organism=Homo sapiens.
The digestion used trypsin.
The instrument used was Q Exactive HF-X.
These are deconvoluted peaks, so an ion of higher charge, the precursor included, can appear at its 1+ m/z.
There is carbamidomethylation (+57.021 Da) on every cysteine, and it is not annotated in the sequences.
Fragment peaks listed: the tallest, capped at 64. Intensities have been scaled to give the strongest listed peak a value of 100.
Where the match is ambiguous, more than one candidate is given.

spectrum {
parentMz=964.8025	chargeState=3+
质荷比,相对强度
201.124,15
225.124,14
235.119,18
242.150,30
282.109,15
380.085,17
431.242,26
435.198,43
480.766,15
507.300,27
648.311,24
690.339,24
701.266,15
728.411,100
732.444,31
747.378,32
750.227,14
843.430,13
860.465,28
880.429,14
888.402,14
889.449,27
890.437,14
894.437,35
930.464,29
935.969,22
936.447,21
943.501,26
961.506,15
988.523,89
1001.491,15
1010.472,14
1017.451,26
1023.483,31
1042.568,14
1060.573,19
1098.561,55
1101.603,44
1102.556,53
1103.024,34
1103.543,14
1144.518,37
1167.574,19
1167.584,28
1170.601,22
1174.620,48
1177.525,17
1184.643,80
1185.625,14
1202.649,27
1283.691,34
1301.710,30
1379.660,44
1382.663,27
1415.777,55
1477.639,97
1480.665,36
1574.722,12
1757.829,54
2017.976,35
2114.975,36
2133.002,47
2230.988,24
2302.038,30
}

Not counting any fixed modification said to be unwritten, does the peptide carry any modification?
Modified: yes (phosphorylation on S16).

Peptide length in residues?
26 amino acid residues.

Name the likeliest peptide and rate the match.
LQPHNLADVLTVNPDS(ph)PASDPTVFHK (0.99)

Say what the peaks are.
m/z 728.411: y6
m/z 1477.639: y13
m/z 988.523: b9
m/z 1184.643: b11-H2O
m/z 1098.561: y10
m/z 1415.777: b13
m/z 1379.660: y13-H3PO4
m/z 1101.603: b10
m/z 1283.691: b12-H2O
m/z 242.150: b2
m/z 1301.710: b12
m/z 930.464: y8
m/z 1167.584: y11-H3PO4
m/z 1202.649: b11
m/z 889.449: b8
m/z 431.242: y3
m/z 648.311: PHNLAD internal
m/z 690.339: y13-H3PO4^2
m/z 235.119: PH internal
m/z 380.085: PDS(ph) internal
m/z 201.124: TV internal
m/z 1001.491: y9
m/z 1185.625: b11-NH3
m/z 225.124: b2-NH3
m/z 843.430: y7

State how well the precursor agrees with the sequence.
The calculated value is m/z 964.8024, and the resulting error is +0.1 ppm.

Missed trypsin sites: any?
No missed sites.

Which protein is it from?
Non-receptor tyrosine-protein kinase TYK2 (TYK2, P29597), residues 869 to 894.

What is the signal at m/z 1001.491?
m/z 1001.491: y9, the last 9 residues (ASDPTVFHK), charge 1+.